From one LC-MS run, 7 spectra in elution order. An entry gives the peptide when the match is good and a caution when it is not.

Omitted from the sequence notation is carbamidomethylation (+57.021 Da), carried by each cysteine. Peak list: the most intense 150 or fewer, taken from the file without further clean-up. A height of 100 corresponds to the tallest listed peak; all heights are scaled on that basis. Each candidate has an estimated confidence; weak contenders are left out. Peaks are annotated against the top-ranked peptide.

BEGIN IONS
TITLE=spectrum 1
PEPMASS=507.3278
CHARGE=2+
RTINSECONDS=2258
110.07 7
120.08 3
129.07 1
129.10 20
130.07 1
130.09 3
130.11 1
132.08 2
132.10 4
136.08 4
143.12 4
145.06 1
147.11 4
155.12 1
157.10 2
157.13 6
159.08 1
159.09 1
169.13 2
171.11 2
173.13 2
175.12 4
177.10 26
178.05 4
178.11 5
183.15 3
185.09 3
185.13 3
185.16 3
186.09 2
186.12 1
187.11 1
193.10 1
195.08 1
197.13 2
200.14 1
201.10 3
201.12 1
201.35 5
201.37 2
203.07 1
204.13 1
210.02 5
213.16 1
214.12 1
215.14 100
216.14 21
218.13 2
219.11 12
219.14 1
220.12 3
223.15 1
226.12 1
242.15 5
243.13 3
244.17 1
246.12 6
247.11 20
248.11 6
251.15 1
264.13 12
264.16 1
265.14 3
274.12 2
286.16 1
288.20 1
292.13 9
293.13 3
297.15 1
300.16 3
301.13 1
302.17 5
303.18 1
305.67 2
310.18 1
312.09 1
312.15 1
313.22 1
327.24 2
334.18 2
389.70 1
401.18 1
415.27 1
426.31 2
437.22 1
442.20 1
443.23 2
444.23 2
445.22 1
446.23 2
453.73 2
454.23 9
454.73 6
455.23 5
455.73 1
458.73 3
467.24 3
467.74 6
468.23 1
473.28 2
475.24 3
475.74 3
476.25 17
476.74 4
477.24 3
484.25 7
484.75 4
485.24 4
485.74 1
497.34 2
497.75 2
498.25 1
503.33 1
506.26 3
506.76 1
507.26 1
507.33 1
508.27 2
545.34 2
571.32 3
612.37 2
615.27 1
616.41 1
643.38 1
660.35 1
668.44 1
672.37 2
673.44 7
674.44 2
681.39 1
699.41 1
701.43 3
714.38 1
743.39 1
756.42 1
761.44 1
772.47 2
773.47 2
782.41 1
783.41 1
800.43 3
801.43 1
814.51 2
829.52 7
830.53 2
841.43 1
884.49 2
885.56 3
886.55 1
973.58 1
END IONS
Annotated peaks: 147.11 (y1), 503.33 (y4), 616.41 (y5), 673.44 (y6), 829.52 (y8), 415.27 (y8^2), 185.13 (b2), 242.15 (b3), 129.10 (y1-H2O), 130.09 (y1-NH3), 157.13 (a2), 130.11 (y1-H2O iso1), 674.44 (y6 iso1), 830.53 (y8 iso1)
Putative IDs:
1) ALGVGLVTRK | 0.85
2) none of these | 0.15
Modifications: none
Formula: C45H84N14O12
Cleavages seen: 6 of 9
Taxon: Tenebrio molitor
Precursor neutral mass: 1012.641 Da
Likely interfering peptide: KVVVADSGQL, charge 2, m/z 508.29; its peaks: 132.10 (y1), 327.24 (b3), 426.31 (b4), 497.34 (b5), 612.37 (b6), 756.42 (b8)

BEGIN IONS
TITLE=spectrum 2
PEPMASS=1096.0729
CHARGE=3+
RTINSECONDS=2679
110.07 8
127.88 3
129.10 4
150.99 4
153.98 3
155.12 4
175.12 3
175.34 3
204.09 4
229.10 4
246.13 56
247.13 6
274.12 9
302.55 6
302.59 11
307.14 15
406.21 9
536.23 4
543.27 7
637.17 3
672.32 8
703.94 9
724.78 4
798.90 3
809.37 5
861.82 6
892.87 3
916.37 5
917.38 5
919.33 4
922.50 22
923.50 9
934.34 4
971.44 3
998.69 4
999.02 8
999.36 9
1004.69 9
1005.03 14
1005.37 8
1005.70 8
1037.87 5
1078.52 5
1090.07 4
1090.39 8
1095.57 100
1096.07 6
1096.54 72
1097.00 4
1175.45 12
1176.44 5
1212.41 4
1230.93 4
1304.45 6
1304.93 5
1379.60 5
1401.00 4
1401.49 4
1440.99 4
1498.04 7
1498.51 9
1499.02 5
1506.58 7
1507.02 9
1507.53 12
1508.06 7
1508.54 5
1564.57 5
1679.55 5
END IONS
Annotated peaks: -
Putative IDs: no reliable match
Precursor neutral mass: 3285.197 Da

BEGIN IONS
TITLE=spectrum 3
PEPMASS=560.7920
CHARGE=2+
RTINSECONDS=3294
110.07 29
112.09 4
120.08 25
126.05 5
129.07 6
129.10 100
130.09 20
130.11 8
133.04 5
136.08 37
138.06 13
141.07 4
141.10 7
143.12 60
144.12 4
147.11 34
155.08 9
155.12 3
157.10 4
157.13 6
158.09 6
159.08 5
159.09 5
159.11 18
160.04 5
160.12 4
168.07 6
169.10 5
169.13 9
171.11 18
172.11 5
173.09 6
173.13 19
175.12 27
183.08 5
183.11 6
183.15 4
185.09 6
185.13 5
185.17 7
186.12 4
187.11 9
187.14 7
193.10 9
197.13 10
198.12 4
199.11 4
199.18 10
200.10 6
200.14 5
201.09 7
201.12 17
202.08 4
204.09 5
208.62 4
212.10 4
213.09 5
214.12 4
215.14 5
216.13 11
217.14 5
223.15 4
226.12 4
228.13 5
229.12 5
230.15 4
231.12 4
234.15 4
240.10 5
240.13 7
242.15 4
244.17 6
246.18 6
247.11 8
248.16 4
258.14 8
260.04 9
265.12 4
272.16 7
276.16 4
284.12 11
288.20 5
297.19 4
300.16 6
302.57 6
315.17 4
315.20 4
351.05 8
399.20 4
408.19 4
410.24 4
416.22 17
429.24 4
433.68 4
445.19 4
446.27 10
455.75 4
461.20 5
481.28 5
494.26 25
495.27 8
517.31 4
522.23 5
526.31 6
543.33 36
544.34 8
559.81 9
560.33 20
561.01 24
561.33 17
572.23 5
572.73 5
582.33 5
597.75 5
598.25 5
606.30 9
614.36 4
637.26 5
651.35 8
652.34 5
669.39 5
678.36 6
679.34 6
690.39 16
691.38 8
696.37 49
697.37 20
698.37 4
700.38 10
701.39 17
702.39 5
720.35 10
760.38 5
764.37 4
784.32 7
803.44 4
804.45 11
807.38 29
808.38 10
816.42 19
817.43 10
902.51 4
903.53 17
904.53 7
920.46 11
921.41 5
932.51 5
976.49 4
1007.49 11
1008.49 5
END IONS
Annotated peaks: 175.12 (y1), 276.16 (y2), 446.27 (y4), 606.30 (y5), 720.35 (y6), 807.38 (y7), 920.46 (y8), 1007.49 (y9), 201.12 (b2), 158.09 (y1-NH3), 429.24 (y4-NH3), 183.11 (b2-H2O), 173.13 (a2), 112.09 (immonium R-NH3), 133.04 (immonium C(cam)), 808.38 (y7 iso1), 1008.49 (y9 iso1)
Putative IDs:
1) LSLSNCGLTR | 0.90
Modifications: only the fixed ones
Formula: C45H81N15O16S
Cleavages seen: 8 of 9
Taxon: Tenebrio molitor
Precursor neutral mass: 1119.569 Da

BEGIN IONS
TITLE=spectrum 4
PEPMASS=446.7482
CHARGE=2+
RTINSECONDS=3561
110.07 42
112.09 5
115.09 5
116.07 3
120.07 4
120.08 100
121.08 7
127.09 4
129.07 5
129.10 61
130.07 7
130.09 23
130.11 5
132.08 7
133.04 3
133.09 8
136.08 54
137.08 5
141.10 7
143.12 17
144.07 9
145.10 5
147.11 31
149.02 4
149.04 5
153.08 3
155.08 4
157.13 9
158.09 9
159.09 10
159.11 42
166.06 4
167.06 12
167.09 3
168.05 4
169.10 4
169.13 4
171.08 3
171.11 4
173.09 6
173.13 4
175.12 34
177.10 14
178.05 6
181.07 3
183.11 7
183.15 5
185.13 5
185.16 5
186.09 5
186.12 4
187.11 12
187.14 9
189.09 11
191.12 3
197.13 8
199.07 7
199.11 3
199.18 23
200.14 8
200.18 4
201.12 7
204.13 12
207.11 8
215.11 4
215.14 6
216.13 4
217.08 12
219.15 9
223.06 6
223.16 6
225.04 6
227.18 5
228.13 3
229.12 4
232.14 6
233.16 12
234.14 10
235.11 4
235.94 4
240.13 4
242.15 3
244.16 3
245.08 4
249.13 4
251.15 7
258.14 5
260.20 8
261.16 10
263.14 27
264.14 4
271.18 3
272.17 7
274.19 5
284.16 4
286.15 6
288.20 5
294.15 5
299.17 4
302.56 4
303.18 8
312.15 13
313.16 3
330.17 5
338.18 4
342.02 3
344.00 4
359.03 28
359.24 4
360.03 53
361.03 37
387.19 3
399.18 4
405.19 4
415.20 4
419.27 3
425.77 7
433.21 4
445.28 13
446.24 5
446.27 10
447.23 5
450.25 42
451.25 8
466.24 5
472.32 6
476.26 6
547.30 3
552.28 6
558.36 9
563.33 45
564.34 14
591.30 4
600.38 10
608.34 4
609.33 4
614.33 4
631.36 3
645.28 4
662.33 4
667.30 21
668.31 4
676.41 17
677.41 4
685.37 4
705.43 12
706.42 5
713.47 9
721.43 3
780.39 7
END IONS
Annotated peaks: 175.12 (y1), 232.14 (y2), 303.18 (y3), 450.25 (y4), 563.33 (y5), 676.41 (y6), 217.08 (b2), 330.17 (b3), 158.09 (y1-NH3), 215.11 (y2-NH3), 286.15 (y3-NH3), 199.07 (b2-H2O), 312.15 (b3-H2O), 189.09 (a2), 445.28 (internal IIFA), 112.09 (immonium R-NH3), 120.08 (immonium F), 121.08 (immonium F iso1), 313.16 (b3-H2O iso1), 451.25 (y4 iso1), 564.34 (y5 iso1), 677.41 (y6 iso1)
Putative IDs:
1) DTIIFAGR | 0.95
Modifications: none
Formula: C40H65N11O12
Cleavages seen: 6 of 7
Precursor neutral mass: 891.482 Da

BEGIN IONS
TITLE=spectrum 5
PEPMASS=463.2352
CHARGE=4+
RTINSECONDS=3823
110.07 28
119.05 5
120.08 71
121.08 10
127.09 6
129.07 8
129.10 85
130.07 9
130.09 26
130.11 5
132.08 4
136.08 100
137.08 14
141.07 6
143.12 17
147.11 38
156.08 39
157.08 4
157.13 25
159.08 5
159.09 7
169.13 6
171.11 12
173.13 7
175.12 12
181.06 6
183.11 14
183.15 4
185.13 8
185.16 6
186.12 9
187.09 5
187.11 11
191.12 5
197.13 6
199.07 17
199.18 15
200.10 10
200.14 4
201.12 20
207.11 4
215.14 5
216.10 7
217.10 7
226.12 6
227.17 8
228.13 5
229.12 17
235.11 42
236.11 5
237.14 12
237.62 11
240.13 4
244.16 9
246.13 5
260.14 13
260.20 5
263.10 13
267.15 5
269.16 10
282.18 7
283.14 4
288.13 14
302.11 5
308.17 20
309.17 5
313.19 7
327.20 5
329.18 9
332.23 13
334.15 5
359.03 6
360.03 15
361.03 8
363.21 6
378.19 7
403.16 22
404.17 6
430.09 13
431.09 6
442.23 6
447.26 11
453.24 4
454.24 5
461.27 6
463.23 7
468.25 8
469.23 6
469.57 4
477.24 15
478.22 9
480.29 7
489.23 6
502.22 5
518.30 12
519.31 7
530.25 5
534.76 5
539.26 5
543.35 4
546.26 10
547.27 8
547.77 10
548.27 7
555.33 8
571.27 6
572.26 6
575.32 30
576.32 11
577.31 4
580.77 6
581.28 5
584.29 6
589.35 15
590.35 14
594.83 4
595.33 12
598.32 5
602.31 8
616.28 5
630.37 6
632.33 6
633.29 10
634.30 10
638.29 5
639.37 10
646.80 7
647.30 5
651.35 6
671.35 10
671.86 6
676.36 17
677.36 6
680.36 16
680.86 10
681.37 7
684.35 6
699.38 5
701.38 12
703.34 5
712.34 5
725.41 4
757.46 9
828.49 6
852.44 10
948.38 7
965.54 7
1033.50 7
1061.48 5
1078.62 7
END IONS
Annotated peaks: 147.11 (y1), 332.23 (y3), 447.26 (y4), 575.32 (y6), 676.36 (y7), 680.36 (y13^2), 229.12 (b2), 1061.48 (b9), 129.10 (y1-H2O), 130.09 (y1-NH3), 671.35 (y13-H2O^2), 201.12 (a2), 327.20 (internal PTK), 442.23 (internal DPTK), 571.27 (internal PTKDE), 684.35 (internal PTKDEL), 120.08 (immonium F), 121.08 (immonium F iso1), 130.11 (y1-H2O iso1), 576.32 (y6 iso1), 671.86 (y13-H2O^2 iso1), 677.36 (y7 iso1), 680.86 (y13^2 iso1), 681.37 (y13^2 iso2)
Putative IDs:
1) LDFDPTKDELTGADGKK | 0.98
Modifications: none
Formula: C80H128N20O30
Cleavages seen: 8 of 16
Taxon: Tenebrio molitor
Precursor neutral mass: 1848.912 Da

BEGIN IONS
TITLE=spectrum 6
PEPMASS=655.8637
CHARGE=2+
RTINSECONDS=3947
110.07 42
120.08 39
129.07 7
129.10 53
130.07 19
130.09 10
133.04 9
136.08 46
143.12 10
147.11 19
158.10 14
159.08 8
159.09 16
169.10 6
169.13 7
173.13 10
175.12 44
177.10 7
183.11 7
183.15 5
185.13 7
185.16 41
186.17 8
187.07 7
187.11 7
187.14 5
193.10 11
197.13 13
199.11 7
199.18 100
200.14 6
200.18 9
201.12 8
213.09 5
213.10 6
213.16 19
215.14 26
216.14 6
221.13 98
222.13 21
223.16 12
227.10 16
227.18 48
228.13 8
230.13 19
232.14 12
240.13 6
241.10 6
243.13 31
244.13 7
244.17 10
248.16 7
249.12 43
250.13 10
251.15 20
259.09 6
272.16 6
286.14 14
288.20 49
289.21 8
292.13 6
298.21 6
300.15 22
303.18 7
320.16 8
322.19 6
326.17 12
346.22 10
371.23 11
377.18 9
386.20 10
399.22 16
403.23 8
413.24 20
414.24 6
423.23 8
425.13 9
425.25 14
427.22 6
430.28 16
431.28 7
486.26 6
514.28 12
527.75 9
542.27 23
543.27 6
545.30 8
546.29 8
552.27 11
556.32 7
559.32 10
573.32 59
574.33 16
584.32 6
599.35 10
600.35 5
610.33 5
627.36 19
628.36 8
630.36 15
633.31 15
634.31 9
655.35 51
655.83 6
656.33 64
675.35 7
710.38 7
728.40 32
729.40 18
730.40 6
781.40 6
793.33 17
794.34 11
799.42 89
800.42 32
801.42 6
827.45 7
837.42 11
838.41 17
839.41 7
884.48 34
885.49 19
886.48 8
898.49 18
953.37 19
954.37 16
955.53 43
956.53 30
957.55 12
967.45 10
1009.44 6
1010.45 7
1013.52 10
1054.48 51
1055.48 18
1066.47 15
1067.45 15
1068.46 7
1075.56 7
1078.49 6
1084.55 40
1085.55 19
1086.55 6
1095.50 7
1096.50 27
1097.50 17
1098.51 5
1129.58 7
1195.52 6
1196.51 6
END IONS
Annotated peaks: 147.11 (y1), 248.16 (y2), 573.32 (y5), 799.42 (y7), 898.49 (y8), 1013.52 (y9), 1084.55 (y10), 227.18 (b2), 298.21 (b3), 413.24 (b4), 129.10 (y1-H2O), 130.09 (y1-NH3), 199.18 (a2), 286.14 (internal ADV), 300.15 (internal IAD), 326.17 (internal VPE), 399.22 (internal IADV), 423.23 (internal VPEP), 427.22 (internal PVET), 552.27 (internal PEPVE), 200.18 (a2 iso1), 414.24 (b4 iso1), 574.33 (y5 iso1), 800.42 (y7 iso1), 801.42 (y7 iso2), 1085.55 (y10 iso1), 1086.55 (y10 iso2)
Putative IDs:
1) IIADVPEPVETK | 0.95
Modifications: none
Formula: C59H99N13O20
Cleavages seen: 7 of 11
Taxon: Tenebrio molitor
Precursor neutral mass: 1309.713 Da

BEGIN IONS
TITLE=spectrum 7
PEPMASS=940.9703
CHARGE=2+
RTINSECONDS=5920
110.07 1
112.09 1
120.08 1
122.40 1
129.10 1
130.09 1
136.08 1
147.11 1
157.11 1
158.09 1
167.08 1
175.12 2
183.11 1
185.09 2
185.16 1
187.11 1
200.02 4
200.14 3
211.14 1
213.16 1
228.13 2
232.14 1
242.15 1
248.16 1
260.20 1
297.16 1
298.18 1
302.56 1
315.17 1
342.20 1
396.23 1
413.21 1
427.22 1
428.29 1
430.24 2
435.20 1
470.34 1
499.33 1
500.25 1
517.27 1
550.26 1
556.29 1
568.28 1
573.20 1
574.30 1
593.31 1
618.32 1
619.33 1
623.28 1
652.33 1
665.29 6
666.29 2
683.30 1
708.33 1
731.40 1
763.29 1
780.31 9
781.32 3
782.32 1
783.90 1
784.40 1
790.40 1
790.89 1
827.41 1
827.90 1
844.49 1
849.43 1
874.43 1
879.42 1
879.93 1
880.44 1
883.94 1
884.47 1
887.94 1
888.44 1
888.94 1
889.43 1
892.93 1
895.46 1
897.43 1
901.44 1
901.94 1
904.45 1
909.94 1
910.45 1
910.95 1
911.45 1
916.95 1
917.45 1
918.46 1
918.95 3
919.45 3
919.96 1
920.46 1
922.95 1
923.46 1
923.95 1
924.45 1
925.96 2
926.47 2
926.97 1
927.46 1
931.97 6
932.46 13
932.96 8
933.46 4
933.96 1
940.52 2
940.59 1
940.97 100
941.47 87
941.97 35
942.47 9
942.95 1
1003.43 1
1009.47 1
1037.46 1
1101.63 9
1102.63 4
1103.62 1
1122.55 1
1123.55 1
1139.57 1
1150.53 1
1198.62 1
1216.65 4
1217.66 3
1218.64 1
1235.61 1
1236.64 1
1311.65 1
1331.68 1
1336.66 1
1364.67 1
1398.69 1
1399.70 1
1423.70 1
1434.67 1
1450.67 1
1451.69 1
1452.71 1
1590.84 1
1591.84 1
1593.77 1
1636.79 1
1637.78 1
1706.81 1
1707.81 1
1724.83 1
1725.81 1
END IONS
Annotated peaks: -
Putative IDs: none found
Precursor neutral mass: 1879.926 Da

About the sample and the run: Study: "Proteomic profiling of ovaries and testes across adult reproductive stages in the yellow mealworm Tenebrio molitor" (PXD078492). This one is from Tenebrio molitor. Gonad proteins digested to peptides; EASY-nLC 1200 with C18 trap and 15 cm analytical column, 120-min gradient, Q Exactive HF, data-dependent acquisition. Cleavage enzyme: trypsin. Note that the data were acquired on Q Exactive HF with HCD fragmentation.